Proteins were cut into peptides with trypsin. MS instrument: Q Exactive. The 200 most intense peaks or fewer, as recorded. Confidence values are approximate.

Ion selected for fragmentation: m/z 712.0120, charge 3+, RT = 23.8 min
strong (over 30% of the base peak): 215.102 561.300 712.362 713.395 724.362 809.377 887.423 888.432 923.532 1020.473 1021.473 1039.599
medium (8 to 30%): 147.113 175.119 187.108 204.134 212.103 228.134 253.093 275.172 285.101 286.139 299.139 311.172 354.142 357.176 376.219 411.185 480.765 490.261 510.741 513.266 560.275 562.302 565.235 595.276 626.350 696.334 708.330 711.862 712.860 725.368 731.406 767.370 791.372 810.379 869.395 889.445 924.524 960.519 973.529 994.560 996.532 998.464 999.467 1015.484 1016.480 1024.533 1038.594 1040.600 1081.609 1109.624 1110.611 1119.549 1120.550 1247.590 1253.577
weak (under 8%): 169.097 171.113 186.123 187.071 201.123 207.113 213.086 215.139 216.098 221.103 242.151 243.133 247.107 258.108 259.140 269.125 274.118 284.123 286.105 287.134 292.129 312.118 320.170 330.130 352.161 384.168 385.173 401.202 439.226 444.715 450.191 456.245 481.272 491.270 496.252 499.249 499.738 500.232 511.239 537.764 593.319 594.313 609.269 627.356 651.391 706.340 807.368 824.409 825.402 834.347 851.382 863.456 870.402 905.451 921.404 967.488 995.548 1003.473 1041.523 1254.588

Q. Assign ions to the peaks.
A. y1 147.113 | y2 204.134 | y3 275.172 | y4 376.219 | y5 490.261 | y6 561.300 | y7 724.362 | y8 887.423 | y9 1015.484 | b2 215.102 | b3 286.139 | b4 357.176 | b5 456.245 | b7 708.330 | b8 809.377 | b10 1020.473 | b10 2+ 510.741 | b11 1119.549 | b11 2+ 560.275 | b12 1247.590 | y2-H2O 186.123 | y9-NH3 998.464 | b8-H2O 791.372 | b9-H2O 2+ 444.715 | a2 187.108 | precursor-NH3 3+ 706.340 | int AV 171.113 | int DA 187.071 | int PN 212.103 | int NT 216.098 | int VQ 228.134 | int AAV 242.151 | int HD 253.093 | int DAA 258.108 | int ANT-H2O 269.125 | int ANT 287.134 | int QY 292.129 | int PNV 311.172 | int VHD 352.161 | int HDT 354.142 | int PNVQ 439.226 | b10 2+ 13C 511.239 | y6 13C 562.302 | y7 13C 725.368 | b8 13C 810.379 | y8 13C 888.432 | y9-NH3 13C 999.467 | y9 13C 1016.480 | b10 13C 1021.473 | b11 13C 1120.550

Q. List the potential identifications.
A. {"VDAAVHDTPNVQYYANTAGK": "firm, 99%"}

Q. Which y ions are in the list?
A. y1, y2, y3, y4, y5, y6, y7, y8 and y9.

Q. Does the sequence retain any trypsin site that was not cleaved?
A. No missed cleavages.

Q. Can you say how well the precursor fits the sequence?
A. The m/z calculates to 712.0115, so the error is +0.7 ppm.

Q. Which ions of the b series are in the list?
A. b2, b3, b4, b5, b7, b8, b10, b11 and b12.